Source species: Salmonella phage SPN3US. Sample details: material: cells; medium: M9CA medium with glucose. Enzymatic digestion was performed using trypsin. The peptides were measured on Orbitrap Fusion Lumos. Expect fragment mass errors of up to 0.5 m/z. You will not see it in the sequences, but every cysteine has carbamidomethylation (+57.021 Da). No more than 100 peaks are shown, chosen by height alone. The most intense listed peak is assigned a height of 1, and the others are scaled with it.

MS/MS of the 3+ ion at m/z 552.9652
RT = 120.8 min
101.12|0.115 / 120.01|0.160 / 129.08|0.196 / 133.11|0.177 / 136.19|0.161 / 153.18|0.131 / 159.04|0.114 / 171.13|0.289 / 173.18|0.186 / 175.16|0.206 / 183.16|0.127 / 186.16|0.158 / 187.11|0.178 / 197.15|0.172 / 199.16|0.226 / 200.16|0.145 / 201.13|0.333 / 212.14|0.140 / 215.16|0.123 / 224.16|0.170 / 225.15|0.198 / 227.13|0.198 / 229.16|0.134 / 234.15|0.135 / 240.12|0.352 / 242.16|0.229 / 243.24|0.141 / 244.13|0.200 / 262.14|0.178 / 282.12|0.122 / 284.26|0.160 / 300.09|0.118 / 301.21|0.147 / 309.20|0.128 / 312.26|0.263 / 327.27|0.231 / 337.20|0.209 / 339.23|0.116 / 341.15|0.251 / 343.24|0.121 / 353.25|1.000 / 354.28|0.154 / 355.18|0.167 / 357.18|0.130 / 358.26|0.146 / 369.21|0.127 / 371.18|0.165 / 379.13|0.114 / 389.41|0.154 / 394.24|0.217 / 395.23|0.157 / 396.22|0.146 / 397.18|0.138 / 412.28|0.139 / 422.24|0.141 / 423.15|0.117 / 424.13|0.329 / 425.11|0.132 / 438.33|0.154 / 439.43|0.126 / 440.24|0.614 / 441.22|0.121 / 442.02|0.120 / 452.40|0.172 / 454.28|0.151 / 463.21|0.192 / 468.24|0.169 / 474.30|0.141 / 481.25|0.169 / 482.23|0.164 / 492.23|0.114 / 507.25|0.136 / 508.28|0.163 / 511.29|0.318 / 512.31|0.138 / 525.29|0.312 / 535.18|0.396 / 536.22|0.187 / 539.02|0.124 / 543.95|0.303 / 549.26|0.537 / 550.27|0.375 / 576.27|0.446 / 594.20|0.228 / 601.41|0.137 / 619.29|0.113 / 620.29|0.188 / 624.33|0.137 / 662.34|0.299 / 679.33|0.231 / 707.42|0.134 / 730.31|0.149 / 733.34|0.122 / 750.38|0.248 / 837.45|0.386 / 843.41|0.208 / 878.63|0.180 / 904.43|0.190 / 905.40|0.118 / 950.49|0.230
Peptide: [+26.0157]-VNPGSIILSAEMMLR (very likely, 90%)
Modifications: an acetaldehyde adduct on the N-terminus
Backbone bonds with an ion: 10 of 14
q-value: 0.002
Stretches of unproven order: V1-N2, M12-L14
Annotation:
175.16	y1
550.27	y4
679.33	y5
750.38	y6
837.45	y7
950.49	y8
240.12	b2
337.20	b3
394.24	b4
481.25	b5
707.42	b7
454.28	b9(2+)
662.34	y5-17
463.21	b5-18
212.14	a2
309.20	a3